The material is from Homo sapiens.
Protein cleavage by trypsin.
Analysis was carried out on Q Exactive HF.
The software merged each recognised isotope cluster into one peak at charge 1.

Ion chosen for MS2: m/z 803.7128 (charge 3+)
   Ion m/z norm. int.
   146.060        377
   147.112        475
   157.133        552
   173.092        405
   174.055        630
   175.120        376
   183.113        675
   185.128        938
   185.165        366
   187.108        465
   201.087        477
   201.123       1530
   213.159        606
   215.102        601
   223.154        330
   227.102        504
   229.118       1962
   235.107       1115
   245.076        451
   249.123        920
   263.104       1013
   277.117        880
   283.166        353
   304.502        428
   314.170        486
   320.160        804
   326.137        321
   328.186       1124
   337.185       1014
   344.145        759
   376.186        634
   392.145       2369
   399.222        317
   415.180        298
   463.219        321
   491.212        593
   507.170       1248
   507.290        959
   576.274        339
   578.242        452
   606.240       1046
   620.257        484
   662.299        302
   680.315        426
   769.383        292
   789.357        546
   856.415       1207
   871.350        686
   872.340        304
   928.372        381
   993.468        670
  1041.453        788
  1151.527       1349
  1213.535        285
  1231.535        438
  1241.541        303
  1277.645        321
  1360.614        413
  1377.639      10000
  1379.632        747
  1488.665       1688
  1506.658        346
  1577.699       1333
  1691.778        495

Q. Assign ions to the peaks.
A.
y12: 1377.639
DFE internal: 392.145
b2: 229.118
y13-18: 1488.665
a2: 201.123
y10: 1151.527
y14: 1577.699
DFED internal: 507.170
y7: 856.415
DVI internal: 328.186
SF internal: 235.107
y2: 337.185
y4: 507.290
IA internal: 185.128
FE-28 internal: 249.123
FE internal: 277.117
y2-17: 320.160
EDV internal: 344.145
y8: 993.468
b3: 376.186
VI internal: 213.159
DV internal: 215.102
FEDV internal: 491.212
IA-28 internal: 157.133
y14^2+: 789.357
EP internal: 227.102
IAE internal: 314.170
b5: 620.257
AE internal: 201.087
y1: 147.112
DV-28 internal: 187.108
ED internal: 245.076
y12-18^2+: 680.315
y12-17: 1360.614
AE-28 internal: 173.092
VI-28 internal: 185.165
y13: 1506.658
y10^2+: 576.274
DVIA internal: 399.222
y6: 769.383

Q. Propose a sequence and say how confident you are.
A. IDFEDVIAEPEGTHSFDGIW[Trp->Kynurenin]K
Match confidence: probable, 90%

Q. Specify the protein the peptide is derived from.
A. Caveolin-1 (CAV1, Q03135), residues 66 to 86.

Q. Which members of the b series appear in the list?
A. b2, b3 and b5.